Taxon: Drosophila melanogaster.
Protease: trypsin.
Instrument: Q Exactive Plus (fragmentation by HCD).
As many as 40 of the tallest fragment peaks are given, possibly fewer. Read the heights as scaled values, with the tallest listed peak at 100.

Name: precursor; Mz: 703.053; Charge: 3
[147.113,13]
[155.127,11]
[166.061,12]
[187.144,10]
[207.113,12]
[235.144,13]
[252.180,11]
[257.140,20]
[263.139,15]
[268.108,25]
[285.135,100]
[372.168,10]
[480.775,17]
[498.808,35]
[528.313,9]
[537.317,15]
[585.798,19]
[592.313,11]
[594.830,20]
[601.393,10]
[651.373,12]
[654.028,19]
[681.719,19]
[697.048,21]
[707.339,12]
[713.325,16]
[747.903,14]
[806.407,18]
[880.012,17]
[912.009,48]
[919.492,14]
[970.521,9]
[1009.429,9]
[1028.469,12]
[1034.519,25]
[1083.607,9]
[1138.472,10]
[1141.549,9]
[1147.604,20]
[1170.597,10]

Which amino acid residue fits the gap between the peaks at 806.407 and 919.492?
For a gap of 113.085, the match is leucine or isoleucine (L/I), with residue mass 113.084.

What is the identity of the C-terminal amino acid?
K, lysine.

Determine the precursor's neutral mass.
In daltons, 2106.137, from (m/z − 1.00728) × 3.

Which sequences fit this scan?
1) FHSLKPHLLDIVDNM[+15.9949]LAK, probability 0.99

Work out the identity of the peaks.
[(147.11, "y1"), (592.31, "y5"), (707.34, "y6"), (806.41, "y7"), (919.49, "y8"), (1034.52, "y9"), (1147.60, "y10"), (747.90, "y13++"), (912.01, "y16++"), (654.03, "y17+++"), (285.14, "b2"), (372.17, "b3"), (480.78, "b8++"), (537.32, "b9++"), (594.83, "b10++"), (651.37, "b11++"), (970.52, "y9-CH4SO"), (1083.61, "y10-CH4SO"), (880.01, "y16-CH4SO++"), (528.31, "b9-H2O++"), (257.14, "a2"), (681.72, "precursor-CH4SO+++"), (697.05, "precursor-H2O+++")]